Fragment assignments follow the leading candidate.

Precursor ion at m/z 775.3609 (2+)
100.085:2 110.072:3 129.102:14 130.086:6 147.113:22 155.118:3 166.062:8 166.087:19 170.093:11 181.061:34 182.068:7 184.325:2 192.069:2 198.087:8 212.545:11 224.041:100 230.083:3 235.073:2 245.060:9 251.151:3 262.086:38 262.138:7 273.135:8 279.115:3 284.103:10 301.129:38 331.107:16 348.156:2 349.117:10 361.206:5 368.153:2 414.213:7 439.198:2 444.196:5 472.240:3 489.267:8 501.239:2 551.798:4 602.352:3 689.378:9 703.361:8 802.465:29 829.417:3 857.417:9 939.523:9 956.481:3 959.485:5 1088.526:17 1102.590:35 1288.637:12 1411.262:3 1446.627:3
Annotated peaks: y1 +K (147.113); y2 +D (262.138); y3 +V (361.206); y4 +Q (489.267); y6 +AE(+14.02) (703.361); y8 +QQ (959.485); y9 +E (1088.526); y11 +SI (1288.637); b2 +NM(+15.99) (262.086); b3 +S (349.117); y1-H2O (129.102); y1-NH3 (130.086); y4-NH3 (472.240); b2-CH4SO (198.087); b2-NH3 (245.060); b3-H2O (331.107); b4-H2O (444.196); int M(+15.99)SI (348.156)
Candidates, best first: {"NM(+15.99)SIEQQAE(+14.02)QVDK": "probable"}
Theoretical neutral mass: 1548.7090 Da | Mass error: -1.1 ppm | Matched intensity: 33% | Backbone bonds with an ion: 9 of 12 | Protein: Inosine-5'-monophosphate dehydrogenase (guaB, P21879) | Position in protein: 75-87 | Taxon: Bacillus subtilis | Precursor neutral mass: 1548.707 Da

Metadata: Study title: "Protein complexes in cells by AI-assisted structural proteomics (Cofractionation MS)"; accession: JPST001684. Sample origin: Bacillus subtilis subsp. subtilis str. 168. Experimental condition: strain: 168. The protease used was trypsin. Instrument of acquisition: Q Exactive.